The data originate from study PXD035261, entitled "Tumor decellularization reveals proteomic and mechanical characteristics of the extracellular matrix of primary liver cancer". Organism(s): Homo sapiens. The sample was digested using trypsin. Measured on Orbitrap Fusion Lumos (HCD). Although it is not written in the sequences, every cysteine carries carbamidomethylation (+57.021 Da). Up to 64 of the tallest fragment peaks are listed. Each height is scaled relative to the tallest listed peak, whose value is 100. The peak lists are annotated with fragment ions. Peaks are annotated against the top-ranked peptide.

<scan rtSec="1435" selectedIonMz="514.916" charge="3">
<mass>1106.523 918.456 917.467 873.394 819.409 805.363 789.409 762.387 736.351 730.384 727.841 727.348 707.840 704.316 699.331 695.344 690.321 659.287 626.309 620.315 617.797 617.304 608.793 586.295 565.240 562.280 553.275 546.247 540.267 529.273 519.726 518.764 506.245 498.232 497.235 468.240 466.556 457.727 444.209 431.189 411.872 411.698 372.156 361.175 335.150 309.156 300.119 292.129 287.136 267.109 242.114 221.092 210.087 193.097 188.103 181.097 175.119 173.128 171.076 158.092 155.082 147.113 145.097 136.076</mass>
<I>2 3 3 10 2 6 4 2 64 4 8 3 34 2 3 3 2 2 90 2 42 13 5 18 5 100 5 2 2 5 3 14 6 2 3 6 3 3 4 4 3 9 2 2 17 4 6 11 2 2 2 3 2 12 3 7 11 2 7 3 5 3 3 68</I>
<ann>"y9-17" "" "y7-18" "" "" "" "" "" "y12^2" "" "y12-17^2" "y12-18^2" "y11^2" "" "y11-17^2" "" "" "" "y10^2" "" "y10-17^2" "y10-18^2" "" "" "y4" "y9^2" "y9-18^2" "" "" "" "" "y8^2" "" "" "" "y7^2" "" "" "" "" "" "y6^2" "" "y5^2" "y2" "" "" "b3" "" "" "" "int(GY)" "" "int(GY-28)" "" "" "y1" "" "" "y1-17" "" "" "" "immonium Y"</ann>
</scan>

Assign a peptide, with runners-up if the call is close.
AGYQSTLTRTECR
Probability: 99%

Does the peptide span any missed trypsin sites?
1 left uncut: after R9.